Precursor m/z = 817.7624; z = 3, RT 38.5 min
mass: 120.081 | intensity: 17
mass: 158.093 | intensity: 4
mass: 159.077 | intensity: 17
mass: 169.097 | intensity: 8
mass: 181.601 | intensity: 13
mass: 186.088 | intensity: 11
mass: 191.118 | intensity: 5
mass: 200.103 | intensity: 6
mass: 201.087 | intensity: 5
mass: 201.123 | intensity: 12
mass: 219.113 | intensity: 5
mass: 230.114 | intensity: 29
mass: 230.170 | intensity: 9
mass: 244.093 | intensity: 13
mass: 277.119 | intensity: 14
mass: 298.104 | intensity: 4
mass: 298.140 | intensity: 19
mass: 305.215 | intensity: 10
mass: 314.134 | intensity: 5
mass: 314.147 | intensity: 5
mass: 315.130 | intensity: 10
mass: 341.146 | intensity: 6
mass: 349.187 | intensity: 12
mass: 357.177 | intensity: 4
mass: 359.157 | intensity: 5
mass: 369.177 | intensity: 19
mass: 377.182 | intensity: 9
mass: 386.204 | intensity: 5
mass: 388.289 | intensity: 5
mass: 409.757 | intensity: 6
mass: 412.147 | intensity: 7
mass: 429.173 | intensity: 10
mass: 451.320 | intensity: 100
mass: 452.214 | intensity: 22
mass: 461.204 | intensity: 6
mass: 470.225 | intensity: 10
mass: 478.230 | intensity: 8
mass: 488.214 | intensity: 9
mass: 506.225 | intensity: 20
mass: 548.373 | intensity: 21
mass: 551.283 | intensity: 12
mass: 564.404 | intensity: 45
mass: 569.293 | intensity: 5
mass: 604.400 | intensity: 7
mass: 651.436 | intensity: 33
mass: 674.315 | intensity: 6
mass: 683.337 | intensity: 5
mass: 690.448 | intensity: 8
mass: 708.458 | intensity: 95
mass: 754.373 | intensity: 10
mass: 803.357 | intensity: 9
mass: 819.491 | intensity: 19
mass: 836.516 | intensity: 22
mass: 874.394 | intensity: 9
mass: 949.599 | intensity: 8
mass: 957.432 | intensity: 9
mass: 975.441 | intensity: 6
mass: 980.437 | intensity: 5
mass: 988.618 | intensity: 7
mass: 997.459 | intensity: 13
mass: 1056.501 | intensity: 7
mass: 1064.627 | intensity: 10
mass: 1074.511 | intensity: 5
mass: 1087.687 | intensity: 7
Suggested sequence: TGAFEPAEATVNAQDLQGSLK[TMTpro]
Est. probability: 99%
Calculated mass: 2450.2614 Da | Mass error: +1.6 ppm | Matched intensity: 81% | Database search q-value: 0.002 | Source protein: Notchless protein homolog 1 (Nle1, Q8VEJ4) | Location: 303-323 | Species: Mus musculus | Observed mass: 2450.265 Da | Residues the ladder does not order: T1-G2, P6-A7, N12-Q14
Marked peaks:
120.081 immonium F
158.093 internal NA-CO
159.077 b2
169.097 internal PA
186.088 internal NA
191.118 internal AF-CO
200.103 internal AQ
201.087 internal AE
201.123 internal TV
219.113 internal AF
230.114 b3
244.093 internal QD
277.119 internal FE
298.140 internal EPA
305.215 tag ion
314.147 internal NAQ
315.130 internal AQD
349.187 a4
357.177 internal QDL
369.177 internal PAEA
377.182 b4
386.204 internal ATVN
409.757 y5-H2O++
429.173 internal NAQD
451.320 y1
470.225 internal PAEAT
478.230 a5
488.214 b5-H2O
506.225 b5
564.404 y2
569.293 internal PAEATV
651.436 y3
674.315 b7
690.448 y4-H2O
708.458 y4
803.357 b8
819.491 y5-NH3
836.516 y5
874.394 b9
949.599 y6
957.432 b10-H2O
975.441 b10
1056.501 b11-H2O
1064.627 y7
1074.511 b11

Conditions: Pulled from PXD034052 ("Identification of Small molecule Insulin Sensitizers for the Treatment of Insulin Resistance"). This one is from Mus musculus. Sample details: multiplex: pooled TMTpro-16plex channels of mixed experimental conditions. The proteins were cleaved with trypsin. Spectra were acquired by HCD fragmentation; the instrument was Orbitrap Eclipse.